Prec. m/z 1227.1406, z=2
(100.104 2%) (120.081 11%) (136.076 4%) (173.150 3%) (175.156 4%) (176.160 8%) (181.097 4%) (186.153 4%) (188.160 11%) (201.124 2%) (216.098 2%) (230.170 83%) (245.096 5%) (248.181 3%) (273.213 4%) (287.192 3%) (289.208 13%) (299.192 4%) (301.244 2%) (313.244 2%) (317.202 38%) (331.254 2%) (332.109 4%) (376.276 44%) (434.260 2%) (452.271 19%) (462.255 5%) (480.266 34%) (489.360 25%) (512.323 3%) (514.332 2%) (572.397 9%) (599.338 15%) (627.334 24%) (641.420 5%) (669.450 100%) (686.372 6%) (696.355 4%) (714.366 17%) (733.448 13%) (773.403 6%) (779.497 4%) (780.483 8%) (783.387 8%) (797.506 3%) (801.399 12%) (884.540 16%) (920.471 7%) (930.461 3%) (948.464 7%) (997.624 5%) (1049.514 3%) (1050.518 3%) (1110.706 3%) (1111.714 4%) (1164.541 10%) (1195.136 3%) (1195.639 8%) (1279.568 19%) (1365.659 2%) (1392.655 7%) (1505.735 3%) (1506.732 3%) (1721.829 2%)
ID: (+229.16)-SYFSSFTDDIISQPM(+15.99)LK(+229.16)
Match confidence: 99%
PTMs: a TMT 6/10/11-plex tag on the N-terminus, oxidation on M15 and a TMT 6/10/11-plex tag on K17
Elemental formula: C106[13C]8H175N21[15N]2O34S
Share of listed intensity explained: 88%
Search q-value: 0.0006
Neutral mass: 2452.267 Da
Order taken from the database: S12-Q13, P14-M15
Labelled peaks: 376.276 y1 +K(+229.16); 489.360 y2 +L; 733.448 y4 +PM(+15.99); 317.202 b1 +(+229.16)-S; 480.266 b2 +Y; 627.334 b3 +F; 714.366 b4 +S; 801.399 b5 +S; 948.464 b6 +F; 1049.514 b7 +T; 1164.541 b8 +D; 1279.568 b9 +D; 1392.655 b10 +I; 1505.735 b11 +I; 572.397 y3-CH4SO; 669.450 y4-CH4SO; 797.506 y5-CH4SO; 884.540 y6-CH4SO; 997.624 y7-CH4SO; 1110.706 y8-CH4SO; 462.255 b2-H2O; 696.355 b4-H2O; 783.387 b5-H2O; 930.461 b6-H2O; 289.208 a1; 452.271 a2; 599.338 a3; 686.372 a4; 773.403 a5; 920.471 a6; 1195.136 precursor-CH4SO²⁺; 201.124 internal IS; 216.098 internal SQ; 245.096 internal PM(+15.99); 332.109 internal TDD; 120.081 imm F; 136.076 imm Y; 230.170 intact tag; 1050.518 b7 13C; 1111.714 y8-CH4SO 13C; 1195.639 precursor-CH4SO²⁺ 13C; 1506.732 b11 13C

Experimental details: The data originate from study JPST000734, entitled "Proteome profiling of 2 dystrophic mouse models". The sample under study is from Mus musculus. Sample details: strain: C57BL/6 background; material: tibialis anterior muscle; health: mixed: healthy and Duchenne muscular dystrophy models; time: 16 weeks of age; multiplexed genotypes: wild type, mdx, mdx52 (3 mice each); fraction: IEF fraction 31. Digested with trypsin. Instrument: Q Exactive, HCD.